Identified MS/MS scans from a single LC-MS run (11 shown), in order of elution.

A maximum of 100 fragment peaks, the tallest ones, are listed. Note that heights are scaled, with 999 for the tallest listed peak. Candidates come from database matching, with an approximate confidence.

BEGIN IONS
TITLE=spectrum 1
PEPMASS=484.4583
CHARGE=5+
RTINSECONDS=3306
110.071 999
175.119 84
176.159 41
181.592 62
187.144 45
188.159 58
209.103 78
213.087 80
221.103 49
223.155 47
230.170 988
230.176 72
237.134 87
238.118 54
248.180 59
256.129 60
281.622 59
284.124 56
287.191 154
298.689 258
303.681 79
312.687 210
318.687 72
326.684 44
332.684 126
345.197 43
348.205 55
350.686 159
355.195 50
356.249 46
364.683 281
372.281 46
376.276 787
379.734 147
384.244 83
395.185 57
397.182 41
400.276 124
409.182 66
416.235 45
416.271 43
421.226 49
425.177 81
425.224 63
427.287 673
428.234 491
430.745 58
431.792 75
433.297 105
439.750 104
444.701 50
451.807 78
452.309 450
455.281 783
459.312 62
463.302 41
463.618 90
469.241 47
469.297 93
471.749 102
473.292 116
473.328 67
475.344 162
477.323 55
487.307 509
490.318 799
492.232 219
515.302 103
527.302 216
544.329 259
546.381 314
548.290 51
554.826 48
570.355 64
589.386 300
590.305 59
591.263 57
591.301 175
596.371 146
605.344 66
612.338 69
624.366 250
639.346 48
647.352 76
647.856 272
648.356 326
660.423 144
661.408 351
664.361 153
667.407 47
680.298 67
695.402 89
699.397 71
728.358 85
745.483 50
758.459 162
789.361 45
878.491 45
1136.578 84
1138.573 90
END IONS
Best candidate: (tmt)-M(ox)DVHITPGTHASEHAVNK(tmt)
ID confidence: high
Labelled peaks: immonium H 110.071; cleaved tag 230.170; TPG-H2O internal 238.118; TPG internal 256.129; b(4)²⁺ 364.683; y(1) 376.276; THAS internal 397.182; b(5)²⁺ 421.226; HASE internal 425.177; b(2)-CH4SO 428.234; b(11)³⁺ 469.241; b(6)²⁺ 471.749; y(2)-NH3 473.292; y(2) 490.318; b(2) 492.232; b(3)-CH4SO 527.302; y(3) 589.386; b(9)-H2O²⁺ 590.305; b(3) 591.301; y(4) 660.423; b(4)-CH4SO 664.361; b(4) 728.358; b(6)-CH4SO 878.491

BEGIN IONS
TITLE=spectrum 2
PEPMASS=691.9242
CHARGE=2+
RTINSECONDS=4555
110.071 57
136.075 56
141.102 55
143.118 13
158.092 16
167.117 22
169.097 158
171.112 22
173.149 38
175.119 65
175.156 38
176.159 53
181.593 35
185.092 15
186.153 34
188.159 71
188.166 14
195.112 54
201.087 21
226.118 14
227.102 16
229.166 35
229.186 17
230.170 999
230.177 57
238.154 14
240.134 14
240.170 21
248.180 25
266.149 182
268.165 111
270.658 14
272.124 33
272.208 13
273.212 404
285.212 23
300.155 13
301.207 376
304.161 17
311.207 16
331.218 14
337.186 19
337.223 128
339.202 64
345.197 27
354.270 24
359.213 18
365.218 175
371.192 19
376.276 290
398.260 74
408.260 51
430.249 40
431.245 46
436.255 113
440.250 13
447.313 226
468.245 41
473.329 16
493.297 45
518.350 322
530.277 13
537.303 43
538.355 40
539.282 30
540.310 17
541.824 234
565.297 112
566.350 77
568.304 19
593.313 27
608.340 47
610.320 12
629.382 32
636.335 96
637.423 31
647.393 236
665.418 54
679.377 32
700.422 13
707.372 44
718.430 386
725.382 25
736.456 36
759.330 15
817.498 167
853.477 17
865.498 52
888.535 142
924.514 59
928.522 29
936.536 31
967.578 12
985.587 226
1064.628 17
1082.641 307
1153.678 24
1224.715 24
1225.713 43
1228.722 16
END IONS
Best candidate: (tmt)-APPAVAEAAK(tmt)
ID confidence: high
Labelled peaks: PA-CO internal 141.102; AV-CO internal 143.118; PP-CO internal 167.117; PA internal 169.097; AV internal 171.112; PP internal 195.112; AE internal 201.087; cleaved tag 230.170; PPA internal 266.149; PAV internal 268.165; AEA internal 272.124; a(1) 273.212; VAE internal 300.155; b(1) 301.207; PAVA internal 339.202; PPAV internal 365.218; AVAE internal 371.192; y(1) 376.276; b(2) 398.260; y(7)-NH3²⁺ 436.255; y(2) 447.313; PAVAE internal 468.245; y(8)²⁺ 493.297; y(3) 518.350; a(4) 538.355; PAVAEA internal 539.282; y(9)²⁺ 541.824; PPAVAE internal 565.297; b(4) 566.350; y(4)-H2O 629.382; a(5) 637.423; y(4) 647.393; b(5) 665.418; y(5)-H2O 700.422; y(5) 718.430; b(6) 736.456; y(6) 817.498; b(7) 865.498; y(7) 888.535; b(8) 936.536; y(8)-H2O 967.578; y(8) 985.587; y(9)-H2O 1064.628; y(9) 1082.641

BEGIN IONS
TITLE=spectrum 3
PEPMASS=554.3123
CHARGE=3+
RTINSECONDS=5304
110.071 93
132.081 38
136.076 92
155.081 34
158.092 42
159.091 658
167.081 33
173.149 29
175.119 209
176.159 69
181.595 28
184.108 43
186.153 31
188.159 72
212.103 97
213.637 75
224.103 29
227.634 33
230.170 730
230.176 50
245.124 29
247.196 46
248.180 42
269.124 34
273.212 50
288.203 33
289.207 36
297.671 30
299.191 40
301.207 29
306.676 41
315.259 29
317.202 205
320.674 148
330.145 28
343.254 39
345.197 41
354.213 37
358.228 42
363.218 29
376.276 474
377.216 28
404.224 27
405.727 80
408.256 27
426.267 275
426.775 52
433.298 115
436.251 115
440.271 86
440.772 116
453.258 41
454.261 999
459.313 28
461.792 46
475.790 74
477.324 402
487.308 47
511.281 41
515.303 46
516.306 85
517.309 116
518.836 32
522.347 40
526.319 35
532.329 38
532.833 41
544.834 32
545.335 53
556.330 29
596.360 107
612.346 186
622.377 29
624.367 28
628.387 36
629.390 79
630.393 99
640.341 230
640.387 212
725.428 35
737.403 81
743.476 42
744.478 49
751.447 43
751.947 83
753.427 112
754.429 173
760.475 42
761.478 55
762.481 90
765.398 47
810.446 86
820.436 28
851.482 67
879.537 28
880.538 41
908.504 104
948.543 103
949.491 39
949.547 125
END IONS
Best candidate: (tmt)-SHWLGPNYTK(tmt)
ID confidence: high
Labelled peaks: immonium H 110.071; immonium Y 136.076; GP internal 155.081; immonium W 159.091; PN-CO internal 184.108; PN internal 212.103; b(2)²⁺ 227.634; cleaved tag 230.170; GPN internal 269.124; a(1) 289.207; b(1) 317.202; b(3)²⁺ 320.674; y(1) 376.276; b(4)²⁺ 377.216; b(5)²⁺ 405.727; a(2) 426.267; b(2)-H2O 436.251; b(2) 454.261; y(2)-H2O 459.313; y(2) 477.324; a(3) 612.346; y(3)-H2O 622.377; b(3) 640.341; y(3) 640.387; a(4) 725.428; y(4)-NH3 737.403; b(4) 753.427; y(4) 754.429; b(5) 810.446; y(5) 851.482; y(6) 908.504

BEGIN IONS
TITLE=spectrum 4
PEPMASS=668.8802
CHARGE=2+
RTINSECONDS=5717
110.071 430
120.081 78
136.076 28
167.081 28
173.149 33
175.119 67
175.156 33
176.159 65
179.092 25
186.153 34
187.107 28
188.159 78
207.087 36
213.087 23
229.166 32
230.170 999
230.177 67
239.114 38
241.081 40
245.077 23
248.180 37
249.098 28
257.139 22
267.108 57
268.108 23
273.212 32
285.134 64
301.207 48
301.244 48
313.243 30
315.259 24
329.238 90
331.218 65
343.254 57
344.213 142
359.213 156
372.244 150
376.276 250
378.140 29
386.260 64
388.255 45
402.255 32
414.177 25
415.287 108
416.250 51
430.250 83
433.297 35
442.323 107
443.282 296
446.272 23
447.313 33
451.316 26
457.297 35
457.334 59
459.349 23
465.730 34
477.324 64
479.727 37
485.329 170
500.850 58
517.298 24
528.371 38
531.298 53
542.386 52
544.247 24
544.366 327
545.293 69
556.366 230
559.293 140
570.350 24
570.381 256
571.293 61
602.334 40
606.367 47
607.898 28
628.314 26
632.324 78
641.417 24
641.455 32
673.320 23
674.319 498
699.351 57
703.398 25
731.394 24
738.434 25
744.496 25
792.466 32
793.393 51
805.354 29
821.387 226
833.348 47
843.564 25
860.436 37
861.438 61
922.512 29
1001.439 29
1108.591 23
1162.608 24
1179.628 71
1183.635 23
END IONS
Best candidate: (tmt)-WESVETK(tmt)
ID confidence: fairly high
Labelled peaks: cleaved tag 230.170; y(4)-H2O²⁺ 344.213; y(1) 376.276; a(1) 388.255; b(1) 416.250; y(2) 477.324; a(2) 517.298; b(2) 545.293; y(3) 606.367; b(3) 632.324; a(4) 703.398; b(4) 731.394; y(5) 792.466; b(5) 860.436

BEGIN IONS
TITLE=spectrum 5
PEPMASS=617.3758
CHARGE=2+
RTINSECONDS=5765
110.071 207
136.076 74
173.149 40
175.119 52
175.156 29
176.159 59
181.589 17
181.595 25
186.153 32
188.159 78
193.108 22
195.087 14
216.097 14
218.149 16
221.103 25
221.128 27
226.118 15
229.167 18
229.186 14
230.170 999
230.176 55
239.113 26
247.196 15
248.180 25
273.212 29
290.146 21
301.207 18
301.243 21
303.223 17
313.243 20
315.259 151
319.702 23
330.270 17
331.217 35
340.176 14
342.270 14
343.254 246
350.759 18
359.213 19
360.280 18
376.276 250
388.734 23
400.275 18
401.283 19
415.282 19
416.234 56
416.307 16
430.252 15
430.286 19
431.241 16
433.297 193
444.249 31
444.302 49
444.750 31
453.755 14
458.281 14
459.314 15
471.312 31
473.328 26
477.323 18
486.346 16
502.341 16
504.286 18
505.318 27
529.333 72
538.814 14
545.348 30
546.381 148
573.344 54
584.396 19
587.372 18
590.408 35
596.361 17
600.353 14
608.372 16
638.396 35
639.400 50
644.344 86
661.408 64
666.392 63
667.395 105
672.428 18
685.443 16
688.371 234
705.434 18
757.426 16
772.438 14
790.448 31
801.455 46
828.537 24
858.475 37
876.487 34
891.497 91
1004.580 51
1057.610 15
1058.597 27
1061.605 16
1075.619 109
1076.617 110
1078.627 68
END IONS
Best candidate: (tmt)-LTEDLGK(tmt)
ID confidence: high
Labelled peaks: cleaved tag 230.170; a(1) 315.259; b(1) 343.254; y(1) 376.276; a(2) 416.307; y(2) 433.297; b(2) 444.302; a(3) 545.348; y(3) 546.381; b(3) 573.344; parent-H2O²⁺ 608.372; y(4) 661.408; b(4) 688.371; y(5)-H2O 772.438; y(5) 790.448; b(5) 801.455; b(6) 858.475; y(6) 891.497

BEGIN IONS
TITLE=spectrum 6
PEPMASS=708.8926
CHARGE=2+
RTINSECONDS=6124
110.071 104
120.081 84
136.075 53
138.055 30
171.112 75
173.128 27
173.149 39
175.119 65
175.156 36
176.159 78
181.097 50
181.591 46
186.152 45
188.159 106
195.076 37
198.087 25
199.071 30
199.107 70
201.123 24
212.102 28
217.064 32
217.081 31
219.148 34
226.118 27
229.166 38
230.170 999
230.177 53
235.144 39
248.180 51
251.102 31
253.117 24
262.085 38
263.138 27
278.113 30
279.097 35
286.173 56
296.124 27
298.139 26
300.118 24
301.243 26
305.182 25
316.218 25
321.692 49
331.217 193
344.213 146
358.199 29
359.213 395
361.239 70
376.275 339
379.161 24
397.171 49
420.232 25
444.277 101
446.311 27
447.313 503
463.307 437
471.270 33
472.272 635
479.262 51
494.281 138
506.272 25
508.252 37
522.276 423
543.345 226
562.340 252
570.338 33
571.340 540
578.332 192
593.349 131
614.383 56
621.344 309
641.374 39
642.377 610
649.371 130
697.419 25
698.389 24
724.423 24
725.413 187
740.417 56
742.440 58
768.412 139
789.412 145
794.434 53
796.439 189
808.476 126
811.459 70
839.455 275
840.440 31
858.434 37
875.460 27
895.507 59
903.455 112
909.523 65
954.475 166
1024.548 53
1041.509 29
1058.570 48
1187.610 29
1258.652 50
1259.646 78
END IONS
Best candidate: (tmt)-EYVFADSK(tmt)
ID confidence: high
Labelled peaks: immonium F 120.081; immonium Y 136.075; cleaved tag 230.170; a(1) 331.217; b(1) 359.213; y(1) 376.275; y(2) 463.307; a(2) 494.281; b(2) 522.276; y(3) 578.332; a(3) 593.349; b(3) 621.344; y(4) 649.371; a(4) 740.417; b(4) 768.412; y(5) 796.439; a(5) 811.459; b(5) 839.455; y(6) 895.507; b(6) 954.475; b(7) 1041.509; y(7) 1058.570

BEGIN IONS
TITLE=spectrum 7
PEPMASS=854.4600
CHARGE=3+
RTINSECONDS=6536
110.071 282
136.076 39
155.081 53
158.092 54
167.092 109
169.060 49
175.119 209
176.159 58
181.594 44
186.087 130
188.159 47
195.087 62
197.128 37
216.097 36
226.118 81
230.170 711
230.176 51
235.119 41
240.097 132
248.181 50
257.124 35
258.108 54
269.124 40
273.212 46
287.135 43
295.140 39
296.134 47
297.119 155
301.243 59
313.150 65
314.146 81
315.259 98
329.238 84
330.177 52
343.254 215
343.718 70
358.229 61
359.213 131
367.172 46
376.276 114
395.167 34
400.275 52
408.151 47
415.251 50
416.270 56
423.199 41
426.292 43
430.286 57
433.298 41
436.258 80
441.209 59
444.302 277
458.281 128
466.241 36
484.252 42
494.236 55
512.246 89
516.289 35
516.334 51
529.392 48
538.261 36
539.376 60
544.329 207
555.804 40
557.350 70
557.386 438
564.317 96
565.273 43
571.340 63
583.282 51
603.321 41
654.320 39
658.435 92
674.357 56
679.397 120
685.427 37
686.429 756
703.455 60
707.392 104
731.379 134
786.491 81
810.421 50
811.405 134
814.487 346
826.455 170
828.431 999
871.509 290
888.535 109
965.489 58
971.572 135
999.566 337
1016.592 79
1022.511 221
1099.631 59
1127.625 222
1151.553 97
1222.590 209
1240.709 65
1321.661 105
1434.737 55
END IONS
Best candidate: (tmt)-LTLEQGQQLVAEGHPGASQAAAR
ID confidence: high
Labelled peaks: immonium H 110.071; PG internal 155.081; y(1)-NH3 158.092; GH-CO internal 167.092; y(1) 175.119; QG internal 186.087; GH internal 195.087; SQ internal 216.097; PGA internal 226.118; cleaved tag 230.170; HP internal 235.119; EQ-H2O internal 240.097; QQ internal 257.124; EQ internal 258.108; ASQ-H2O internal 269.124; ASQ internal 287.135; PGAS internal 313.150; QGQ internal 314.146; a(1) 315.259; b(1) 343.254; AEGH internal 395.167; b(2)-H2O 426.292; PGASQ internal 441.209; b(2) 444.302; PGASQA internal 512.246; y(5) 516.289; a(3) 529.392; b(3)-H2O 539.376; b(3) 557.386; y(6) 603.321; a(4) 658.435; y(7) 674.357; b(4) 686.429; y(8) 731.379; a(5) 786.491; y(9)-H2O 810.421; y(9)-NH3 811.405; b(5) 814.487; y(9) 828.431; b(6) 871.509; y(10) 965.489; a(7) 971.572; b(7) 999.566; y(11) 1022.511; a(8) 1099.631; b(8) 1127.625; y(12) 1151.553; y(13) 1222.590; b(9) 1240.709; y(14) 1321.661; y(15) 1434.737

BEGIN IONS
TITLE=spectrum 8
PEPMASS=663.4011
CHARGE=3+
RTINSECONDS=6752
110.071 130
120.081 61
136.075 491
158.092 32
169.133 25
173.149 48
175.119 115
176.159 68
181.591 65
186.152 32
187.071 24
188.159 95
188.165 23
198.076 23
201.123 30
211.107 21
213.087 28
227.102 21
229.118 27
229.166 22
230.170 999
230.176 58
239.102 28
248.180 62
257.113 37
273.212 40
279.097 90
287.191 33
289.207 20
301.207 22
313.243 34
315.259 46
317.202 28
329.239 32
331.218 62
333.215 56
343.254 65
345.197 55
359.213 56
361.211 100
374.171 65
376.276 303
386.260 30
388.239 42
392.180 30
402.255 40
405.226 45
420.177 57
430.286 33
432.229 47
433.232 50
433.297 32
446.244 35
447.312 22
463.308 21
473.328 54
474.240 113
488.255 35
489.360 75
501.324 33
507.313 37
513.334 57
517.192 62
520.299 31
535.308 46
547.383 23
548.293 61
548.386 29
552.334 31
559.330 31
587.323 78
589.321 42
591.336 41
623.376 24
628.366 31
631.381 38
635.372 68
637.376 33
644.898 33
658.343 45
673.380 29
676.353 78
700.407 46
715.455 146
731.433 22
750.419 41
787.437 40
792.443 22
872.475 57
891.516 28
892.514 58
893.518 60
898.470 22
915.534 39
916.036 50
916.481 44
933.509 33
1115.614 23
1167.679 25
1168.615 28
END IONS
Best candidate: (tmt)-DELLSEK(tmt)PEIK(tmt)
ID confidence: high
Labelled peaks: cleaved tag 230.170; a(1) 317.202; b(1) 345.197; y(1) 376.276; a(2) 446.244; b(2) 474.240; y(2) 489.360; a(3) 559.330; b(3) 587.323; b(7)-H2O²⁺ 628.366; b(7)²⁺ 637.376; y(7)²⁺ 644.898; b(4) 700.407; y(4) 715.455; b(9)²⁺ 750.419; b(5) 787.437; b(6)-H2O 898.470; b(6) 916.481

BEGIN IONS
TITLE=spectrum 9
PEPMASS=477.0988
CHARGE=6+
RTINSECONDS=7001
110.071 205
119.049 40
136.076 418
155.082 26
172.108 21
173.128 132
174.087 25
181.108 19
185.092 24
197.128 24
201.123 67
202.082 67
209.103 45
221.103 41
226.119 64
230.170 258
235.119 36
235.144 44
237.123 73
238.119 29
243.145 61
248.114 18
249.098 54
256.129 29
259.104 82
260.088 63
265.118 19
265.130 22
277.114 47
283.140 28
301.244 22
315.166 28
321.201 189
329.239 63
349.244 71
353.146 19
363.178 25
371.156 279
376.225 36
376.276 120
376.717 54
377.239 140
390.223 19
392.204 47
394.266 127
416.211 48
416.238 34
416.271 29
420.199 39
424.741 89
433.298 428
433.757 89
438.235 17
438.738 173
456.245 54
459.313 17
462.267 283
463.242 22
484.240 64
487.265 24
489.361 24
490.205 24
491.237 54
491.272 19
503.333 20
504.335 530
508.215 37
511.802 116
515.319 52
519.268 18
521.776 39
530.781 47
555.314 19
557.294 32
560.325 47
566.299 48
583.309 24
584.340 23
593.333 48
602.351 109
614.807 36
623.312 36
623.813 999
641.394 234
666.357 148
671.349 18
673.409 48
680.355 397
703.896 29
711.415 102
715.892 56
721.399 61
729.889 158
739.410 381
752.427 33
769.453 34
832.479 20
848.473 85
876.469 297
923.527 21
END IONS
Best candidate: (tmt)-VWSHHPSADLVLTYVGPQHAGK(tmt)
ID confidence: high
Labelled peaks: immonium H 110.071; immonium Y 136.076; GP internal 155.082; HA-CO internal 181.108; PS internal 185.092; HA internal 209.103; PQ internal 226.119; cleaved tag 230.170; HP internal 235.119; TY-CO internal 237.123; PSA-H2O internal 238.119; PSA internal 256.129; TY internal 265.118; GPQ internal 283.140; a(1) 301.244; y(4)²⁺ 321.201; b(1) 329.239; PQH internal 363.178; PSAD internal 371.156; y(1) 376.276; y(5)-NH3²⁺ 376.717; b(9)³⁺ 416.211; y(2)-NH3 416.271; GPQH internal 420.199; y(2) 433.298; y(6)²⁺ 433.757; b(5)²⁺ 438.738; y(7)²⁺ 462.267; PSADL internal 484.240; b(6)²⁺ 487.265; PQHAG internal 491.237; y(3) 504.335; y(8)²⁺ 511.802; b(2) 515.319; b(7)-H2O²⁺ 521.776; b(7)²⁺ 530.781; b(8)-H2O²⁺ 557.294; b(8)²⁺ 566.299; PSADLV internal 583.309; b(3)-H2O 584.340; y(9)²⁺ 593.333; b(3) 602.351; b(9)-H2O²⁺ 614.807; b(9)²⁺ 623.813; y(4) 641.394; b(10)-H2O²⁺ 671.349; b(10)²⁺ 680.355; a(4) 711.415; b(4)-H2O 721.399; b(11)²⁺ 729.889; b(4) 739.410; y(5)-NH3 752.427; y(5) 769.453; a(5) 848.473; b(5) 876.469; y(7) 923.527

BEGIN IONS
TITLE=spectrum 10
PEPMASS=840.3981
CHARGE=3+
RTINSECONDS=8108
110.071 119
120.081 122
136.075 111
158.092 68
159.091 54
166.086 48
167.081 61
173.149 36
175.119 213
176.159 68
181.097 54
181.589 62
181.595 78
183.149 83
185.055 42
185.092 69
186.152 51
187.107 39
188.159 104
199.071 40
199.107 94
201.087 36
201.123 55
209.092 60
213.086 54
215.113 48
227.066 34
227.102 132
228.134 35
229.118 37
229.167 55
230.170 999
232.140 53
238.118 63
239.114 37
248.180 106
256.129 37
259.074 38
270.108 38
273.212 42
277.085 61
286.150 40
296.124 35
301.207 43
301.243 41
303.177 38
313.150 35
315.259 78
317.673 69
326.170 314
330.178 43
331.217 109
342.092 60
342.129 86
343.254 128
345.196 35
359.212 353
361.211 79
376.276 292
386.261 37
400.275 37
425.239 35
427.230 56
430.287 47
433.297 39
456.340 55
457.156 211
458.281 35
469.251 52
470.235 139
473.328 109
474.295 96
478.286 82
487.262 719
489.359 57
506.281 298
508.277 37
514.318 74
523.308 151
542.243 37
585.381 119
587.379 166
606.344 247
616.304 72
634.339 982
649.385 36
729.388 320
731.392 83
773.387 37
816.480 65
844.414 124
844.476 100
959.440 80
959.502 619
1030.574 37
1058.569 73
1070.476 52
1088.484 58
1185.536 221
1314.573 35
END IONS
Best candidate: (tmt)-EFQPLDVM(ox)EPEDDLEPSAGR
ID confidence: high
Labelled peaks: immonium F 120.081; y(1)-NH3 158.092; PS-H2O internal 167.081; y(1) 175.119; PS internal 185.092; EP-CO internal 199.107; LD-CO internal 201.123; EP-H2O internal 209.092; y(2)-NH3 215.113; EP internal 227.102; LD internal 229.118; cleaved tag 230.170; y(2) 232.140; PSA-H2O internal 238.118; PSA internal 256.129; M(ox)E-H2O internal 259.074; M(ox)E internal 277.085; y(3)-NH3 286.150; y(3) 303.177; PSAG internal 313.150; PLD internal 326.170; a(1) 331.217; PED internal 342.129; b(1) 359.212; PLDV internal 425.239; PEDD internal 457.156; y(5)-H2O 469.251; y(5)-NH3 470.235; a(2) 478.286; y(5) 487.262; b(2) 506.281; a(3) 606.344; y(6) 616.304; b(3) 634.339; y(7) 729.388; b(4) 731.392; a(5) 816.480; y(8) 844.414; b(5) 844.476; y(9) 959.440; b(6) 959.502; a(7) 1030.574; b(7) 1058.569; y(10)-H2O 1070.476; y(10) 1088.484; y(11) 1185.536; y(12) 1314.573

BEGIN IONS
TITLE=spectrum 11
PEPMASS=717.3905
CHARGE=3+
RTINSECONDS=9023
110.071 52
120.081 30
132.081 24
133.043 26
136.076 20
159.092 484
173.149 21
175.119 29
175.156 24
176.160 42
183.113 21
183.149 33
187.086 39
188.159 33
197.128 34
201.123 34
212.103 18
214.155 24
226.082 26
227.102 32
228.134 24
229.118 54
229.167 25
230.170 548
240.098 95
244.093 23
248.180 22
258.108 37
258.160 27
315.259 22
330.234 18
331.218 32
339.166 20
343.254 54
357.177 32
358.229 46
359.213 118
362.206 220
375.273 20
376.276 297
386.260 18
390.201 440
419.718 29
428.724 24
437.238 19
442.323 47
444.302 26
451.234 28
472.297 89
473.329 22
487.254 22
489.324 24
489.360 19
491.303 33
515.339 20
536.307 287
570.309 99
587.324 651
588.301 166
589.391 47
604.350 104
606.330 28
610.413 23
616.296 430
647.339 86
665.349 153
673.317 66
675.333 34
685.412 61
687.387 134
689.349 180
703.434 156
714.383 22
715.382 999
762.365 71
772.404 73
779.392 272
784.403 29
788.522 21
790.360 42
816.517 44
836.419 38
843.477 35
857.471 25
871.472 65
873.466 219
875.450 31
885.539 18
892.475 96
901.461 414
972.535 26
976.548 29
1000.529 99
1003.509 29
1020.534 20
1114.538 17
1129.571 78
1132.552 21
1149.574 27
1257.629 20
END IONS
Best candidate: (tmt)-IVFNLC(cam)PLQTEDDK(tmt)
ID confidence: fairly high
Labelled peaks: immonium F 120.081; immonium C(cam) 133.043; cleaved tag 230.170; a(1) 315.259; b(1) 343.254; y(1) 376.276; b(2) 442.323; y(2) 491.303; b(3) 589.391; y(3) 606.330; b(4) 703.434; a(5) 788.522; b(5) 816.517; y(5) 836.419; b(6) 976.548
Likely interfering peptide: (tmt)-ELDQWVEQLNEC(cam)K(tmt), 3+, precursor 717.04. Ions: b(2) 472.297; y(2) 536.307; b(3) 587.324; y(3) 665.349; b(4) 715.382; y(4) 779.392; y(5) 892.475; b(5) 901.461; b(6) 1000.529; y(6) 1020.534; b(7) 1129.571; y(7) 1149.574; b(8) 1257.629

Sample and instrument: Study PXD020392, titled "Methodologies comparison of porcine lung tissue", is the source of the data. Organism(s): Sus scrofa domesticus. Conditions of this sample: material: lung tissue; tmt mix: control and hydrogen sulfide inhalation lung samples; fraction: fraction 4. Digest: trypsin. Data were collected with HCD fragmentation on Orbitrap Fusion Lumos.